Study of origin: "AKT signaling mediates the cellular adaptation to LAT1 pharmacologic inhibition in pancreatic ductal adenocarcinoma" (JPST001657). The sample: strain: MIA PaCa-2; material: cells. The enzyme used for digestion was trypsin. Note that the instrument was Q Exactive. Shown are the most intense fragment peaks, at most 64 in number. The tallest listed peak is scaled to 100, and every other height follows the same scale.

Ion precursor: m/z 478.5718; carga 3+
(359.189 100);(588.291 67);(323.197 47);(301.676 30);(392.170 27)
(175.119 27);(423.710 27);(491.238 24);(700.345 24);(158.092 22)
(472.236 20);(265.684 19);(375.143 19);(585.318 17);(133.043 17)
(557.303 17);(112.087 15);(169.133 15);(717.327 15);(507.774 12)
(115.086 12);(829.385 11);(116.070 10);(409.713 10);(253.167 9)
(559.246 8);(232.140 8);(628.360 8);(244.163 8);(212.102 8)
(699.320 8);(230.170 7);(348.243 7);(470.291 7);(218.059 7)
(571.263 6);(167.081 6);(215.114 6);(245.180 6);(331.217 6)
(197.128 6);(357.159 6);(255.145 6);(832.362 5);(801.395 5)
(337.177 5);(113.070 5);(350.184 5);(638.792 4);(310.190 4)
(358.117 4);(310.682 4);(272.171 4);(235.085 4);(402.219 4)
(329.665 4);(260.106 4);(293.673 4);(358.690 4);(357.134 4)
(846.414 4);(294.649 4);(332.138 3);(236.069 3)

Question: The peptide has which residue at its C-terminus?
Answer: R = arginine.

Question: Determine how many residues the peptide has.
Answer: 10 residues.

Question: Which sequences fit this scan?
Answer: [TMT6plex]-TRDDEPVC[Carbamidomethyl]GR, confident

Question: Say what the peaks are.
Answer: 112.09 -> R-NH3 immonium; 133.04 -> C(cam) immonium; 158.09 -> y1-NH3; 169.13 -> internal PV-CO; 175.12 -> y1; 197.13 -> internal PV; 215.11 -> y2-NH3; 218.06 -> internal C[Carbamidomethyl]G; 230.17 -> cleaved tag; 232.14 -> y2; 244.16 -> b2^2+; 260.11 -> internal VC[Carbamidomethyl]; 294.65 -> y5^2+; 301.68 -> b3^2+; 331.22 -> b1; 350.18 -> b4-H2O^2+; 357.16 -> internal PVC[Carbamidomethyl]; 359.19 -> b4^2+; 375.14 -> y3-NH3; 392.17 -> y3; 423.71 -> b5^2+; 470.29 -> b2-NH3; 472.24 -> b6^2+; 491.24 -> y4; 571.26 -> y5-NH3; 585.32 -> b3-NH3; 588.29 -> y5; 699.32 -> y6-H2O; 700.35 -> b4-NH3; 717.33 -> y6; 829.39 -> b5-NH3; 832.36 -> y7; 846.41 -> b5

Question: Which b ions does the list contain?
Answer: b1, b2, b3, b4, b5 and b6.

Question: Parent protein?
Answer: Adipocyte plasma membrane-associated protein (APMAP, Q9HDC9), residues 142 to 151.